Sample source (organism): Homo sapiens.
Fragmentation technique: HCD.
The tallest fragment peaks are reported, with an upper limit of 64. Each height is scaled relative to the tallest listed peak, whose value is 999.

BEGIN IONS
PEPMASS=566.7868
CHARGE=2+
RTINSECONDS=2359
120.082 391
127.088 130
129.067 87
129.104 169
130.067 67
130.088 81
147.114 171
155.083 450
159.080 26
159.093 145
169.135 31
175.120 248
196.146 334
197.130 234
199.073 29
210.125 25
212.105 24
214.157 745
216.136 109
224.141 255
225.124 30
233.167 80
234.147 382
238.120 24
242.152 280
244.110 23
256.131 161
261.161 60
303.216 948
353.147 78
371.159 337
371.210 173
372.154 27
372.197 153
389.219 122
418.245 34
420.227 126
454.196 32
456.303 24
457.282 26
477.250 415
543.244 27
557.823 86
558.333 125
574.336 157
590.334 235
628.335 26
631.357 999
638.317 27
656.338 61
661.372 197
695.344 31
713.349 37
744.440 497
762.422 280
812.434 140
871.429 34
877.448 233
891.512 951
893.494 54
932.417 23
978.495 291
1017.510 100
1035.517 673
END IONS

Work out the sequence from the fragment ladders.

The 2+ precursor ion, m/z 566.7868, has neutral mass 1131.559 Da.

The y ladder begins at 19.018 (water plus a proton) and is read from the C-terminus:
y1 147.114: +128.096 = K
y2 234.147: +87.033 = S
y3 420.227: +186.080 = W
y4 477.250: +57.023 = G
y5 590.334: +113.084 = L/I
y6 661.372: +71.038 = A
y7 762.422: +101.050 = T
y8 877.448: +115.026 = D
y9 978.495: +101.047 = T
y10 1035.517: +57.022 = G
Gap between the last y ion and the whole peptide (MH+): 97.05 = P

b series (read from the N-terminus; start 1.007, a proton):
b2 155.083: +154.076 = perhaps G + P (order unknown)
b3 256.131: +101.048 = T
b4 371.159: +115.028 = D
b6 543.244: +172.085 = perhaps A + T (order unknown)
b8 713.349: +170.105 = perhaps A + V, or G + L/I (order unknown)
Whole peptide (MH+, less water) minus the last b ion: 401.21 = residues left unassigned

So the match is PGTDTALGWSK, and its mass works out to 1131.556 Da. Note that the steps do not separate L from I.

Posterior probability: 0.99
Annotation: 127.088: a2; 129.104: y1-H2O; 130.088: y1-NH3; 147.114: y1; 155.083: b2; 159.093: immonium W; 216.136: y2-H2O; 234.147: y2; 238.120: b3-H2O; 242.152: int ALG; 256.131: b3; 353.147: b4-H2O; 371.159: b4; 420.227: y3; 454.196: b5-H2O; 477.250: y4; 543.244: b6; 590.334: y5; 638.317: b7-H2O; 661.372: y6; 695.344: b8-H2O; 713.349: b8; 762.422: y7; 877.448: y8; 978.495: y9; 1017.510: y10-H2O; 1035.517: y10